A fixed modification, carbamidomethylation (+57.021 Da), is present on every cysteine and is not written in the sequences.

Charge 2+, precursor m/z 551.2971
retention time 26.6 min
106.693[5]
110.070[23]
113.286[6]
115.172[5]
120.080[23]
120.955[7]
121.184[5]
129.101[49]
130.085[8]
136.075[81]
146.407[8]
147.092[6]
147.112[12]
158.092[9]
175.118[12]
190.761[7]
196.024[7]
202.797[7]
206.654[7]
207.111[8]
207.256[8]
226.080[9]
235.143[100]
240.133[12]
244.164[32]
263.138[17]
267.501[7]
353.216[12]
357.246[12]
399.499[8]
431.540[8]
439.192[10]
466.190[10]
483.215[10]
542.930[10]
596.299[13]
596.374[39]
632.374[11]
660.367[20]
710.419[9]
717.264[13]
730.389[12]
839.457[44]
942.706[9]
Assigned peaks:
147.11  y1 +K
244.16  y2 +P
357.25  y3 +L
596.37  y6 +PAA
710.42  y7 +N
839.46  y8 +E
263.14  b2 +YV
129.10  y1-H2O
130.09  y1-NH3
235.14  a2
240.13  PAA internal
353.22  PAAL internal
136.08  Y immonium
Leading candidate: YVENPAALPK, 0.99
PTMs: none
Chemical formula: C51H80N12O15
Calculated mass: 1100.5866 Da
Bonds covered: 6 of 9
Protein match: beta-galactosidase (Fjoh_2038, A5FIA3)
Taxon: Flavobacterium johnsoniae
Precursor neutral mass: 1100.580 Da

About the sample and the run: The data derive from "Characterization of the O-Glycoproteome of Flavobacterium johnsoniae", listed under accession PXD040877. Sample source (organism): Flavobacterium johnsoniae UW101. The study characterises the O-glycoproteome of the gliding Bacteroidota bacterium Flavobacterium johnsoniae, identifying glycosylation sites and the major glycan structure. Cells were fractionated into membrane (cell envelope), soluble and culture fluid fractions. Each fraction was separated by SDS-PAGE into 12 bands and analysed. Sample conditions: strain: UW101; material: soluble fraction; extract: SDS-PAGE gel bands, trypsin digest. Proteolysis was carried out with trypsin. Spectrometer: Orbitrap Fusion Lumos.